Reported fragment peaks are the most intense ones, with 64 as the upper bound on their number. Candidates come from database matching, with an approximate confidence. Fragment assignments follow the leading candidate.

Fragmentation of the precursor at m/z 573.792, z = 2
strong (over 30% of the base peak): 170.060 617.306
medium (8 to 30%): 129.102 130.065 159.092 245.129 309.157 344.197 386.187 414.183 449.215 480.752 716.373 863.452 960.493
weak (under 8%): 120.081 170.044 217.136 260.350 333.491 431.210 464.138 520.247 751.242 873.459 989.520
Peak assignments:
immonium F: 120.081
y1-18: 129.102
immonium W: 159.092
internal PF: 245.129
y5(2+): 309.157
internal PFV: 344.197
b3: 431.210
y3: 449.215
y8(2+): 480.752
y4: 520.247
y5: 617.306
y6: 716.373
y7: 863.452
y8: 960.493
Call: WPFVPAC[Propionamide]QK (confidence 0.70); or other (confidence 0.30)

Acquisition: Derived from Eubacterium maltosivorans. Conditions of this sample: material: cells; medium: basal medium with 2.5 g/L peptone and 2.5 g/L yeast extract; treatment: carnitine; dose: 20 mM; time: late exponential phase. The proteins were cleaved with trypsin. Data were collected with HCD fragmentation on Orbitrap Exploris 480.